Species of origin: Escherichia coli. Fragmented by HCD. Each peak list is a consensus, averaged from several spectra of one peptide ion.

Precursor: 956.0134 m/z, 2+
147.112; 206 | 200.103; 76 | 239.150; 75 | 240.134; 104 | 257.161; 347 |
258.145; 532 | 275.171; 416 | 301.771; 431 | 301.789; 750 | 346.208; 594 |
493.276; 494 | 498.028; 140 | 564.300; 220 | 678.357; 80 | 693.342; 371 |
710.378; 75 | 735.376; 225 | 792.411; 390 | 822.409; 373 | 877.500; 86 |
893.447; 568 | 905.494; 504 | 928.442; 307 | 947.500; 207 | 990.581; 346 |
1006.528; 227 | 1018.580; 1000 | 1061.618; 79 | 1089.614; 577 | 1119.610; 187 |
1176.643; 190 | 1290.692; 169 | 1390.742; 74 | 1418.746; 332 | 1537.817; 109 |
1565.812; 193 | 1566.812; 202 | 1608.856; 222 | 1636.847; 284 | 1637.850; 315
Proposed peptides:
#1 RVNGHEVLIASGGQFAQK | 0.99
PTMs: none
Molecular formula: C83H135N27O25
Monoisotopic mass: 1910.0122 Da
Order not fixed by the main ion series: R1-H5
Annotation: [(147.11, "y1"), (200.10, "internal AQ"), (239.15, "b2-NH3"), (257.16, "y2-H2O"), (258.15, "y2-NH3"), (275.17, "y2"), (346.21, "y3"), (493.28, "y4"), (564.30, "b5"), (678.36, "y6"), (693.34, "b6"), (735.38, "y7"), (792.41, "b7"), (822.41, "y8"), (877.50, "a8"), (893.45, "y9"), (905.49, "b8"), (947.50, "prec-NH3²⁺"), (990.58, "a9"), (1006.53, "y10"), (1018.58, "b9"), (1061.62, "a10"), (1089.61, "b10"), (1119.61, "y11"), (1176.64, "b11"), (1290.69, "b13"), (1390.74, "a14"), (1418.75, "b14"), (1537.82, "a15"), (1565.81, "b15"), (1566.81, "b15 M+1"), (1608.86, "a16"), (1636.85, "b16"), (1637.85, "y16-H2O")]